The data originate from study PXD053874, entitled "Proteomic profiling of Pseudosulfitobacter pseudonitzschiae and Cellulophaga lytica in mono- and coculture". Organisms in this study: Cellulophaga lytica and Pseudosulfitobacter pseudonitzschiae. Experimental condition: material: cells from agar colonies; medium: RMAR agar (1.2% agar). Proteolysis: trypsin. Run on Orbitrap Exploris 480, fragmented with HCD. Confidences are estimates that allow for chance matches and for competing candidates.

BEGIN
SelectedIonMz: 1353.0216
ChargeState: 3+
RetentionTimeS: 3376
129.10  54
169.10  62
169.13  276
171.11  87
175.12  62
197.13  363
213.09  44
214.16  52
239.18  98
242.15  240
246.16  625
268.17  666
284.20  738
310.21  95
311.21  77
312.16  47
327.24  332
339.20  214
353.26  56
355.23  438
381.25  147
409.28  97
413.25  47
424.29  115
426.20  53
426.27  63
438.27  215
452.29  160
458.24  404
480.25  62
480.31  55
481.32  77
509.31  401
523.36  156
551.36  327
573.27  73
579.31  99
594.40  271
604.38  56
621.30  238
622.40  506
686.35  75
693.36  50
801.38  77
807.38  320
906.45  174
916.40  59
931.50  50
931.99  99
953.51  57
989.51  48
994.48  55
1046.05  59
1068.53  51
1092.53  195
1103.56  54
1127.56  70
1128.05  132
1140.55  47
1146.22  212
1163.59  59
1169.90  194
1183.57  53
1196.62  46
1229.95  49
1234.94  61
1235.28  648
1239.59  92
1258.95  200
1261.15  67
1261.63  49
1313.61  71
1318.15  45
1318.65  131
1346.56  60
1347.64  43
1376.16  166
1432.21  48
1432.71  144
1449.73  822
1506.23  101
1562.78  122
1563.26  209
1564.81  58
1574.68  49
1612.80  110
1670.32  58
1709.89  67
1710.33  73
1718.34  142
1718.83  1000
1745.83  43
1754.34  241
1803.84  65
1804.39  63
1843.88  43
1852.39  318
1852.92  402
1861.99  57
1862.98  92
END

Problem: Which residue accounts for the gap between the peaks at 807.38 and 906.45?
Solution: Gap: 99.07 | Match: valine (V) | Residue mass: 99.07

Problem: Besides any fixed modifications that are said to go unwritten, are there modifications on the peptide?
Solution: Negative.

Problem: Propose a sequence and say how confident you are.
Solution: LGIAPVAPDVNFIDDESVDIDGNKIPLFWVWYPDAR
Estimated confidence: 99%
Could also be: none

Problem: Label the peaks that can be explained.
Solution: 171.11 [b2], 175.12 [y1], 242.15 [internal-GIA], 246.16 [y2], 268.17 [internal-APV], 284.20 [b3], 312.16 [internal-PDV], 327.24 [a4], 339.20 [internal-GIAP], 355.23 [b4], 381.25 [internal-IAPV], 413.25 [internal-GNKI], 424.29 [a5], 426.20 [internal-PDVN], 452.29 [b5], 458.24 [y4], 523.36 [a6], 551.36 [b6], 573.27 [internal-PDVNF], 579.31 [internal-PVAPDV], 594.40 [a7], 604.38 [b7-H2O], 621.30 [y5], 622.40 [b7], 686.35 [internal-PDVNFI], 807.38 [y6], 906.45 [y7], 931.50 [y15²⁺], 1092.53 [y8], 1239.59 [y9], 1318.15 [y22²⁺], 1318.65 [y22²⁺ iso1], 1432.21 [y24²⁺], 1432.71 [y11-NH3], 1449.73 [y11], 1718.34 [y29²⁺], 1852.92 [b18], 1861.99 [y15], 1862.98 [y15 iso1]

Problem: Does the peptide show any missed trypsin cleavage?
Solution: 1, namely after K24.

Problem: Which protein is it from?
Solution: Gliding motility associated protein GldN (Celly_0756, F0RCB1, Cellulophaga lytica), residues 188 to 223.

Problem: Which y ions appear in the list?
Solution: y1, y2, y4, y5, y6, y7, y8, y9, y11, y15, y22, y24 and y29.

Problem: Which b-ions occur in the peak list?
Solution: b2, b3, b4, b5, b6, b7 and b18.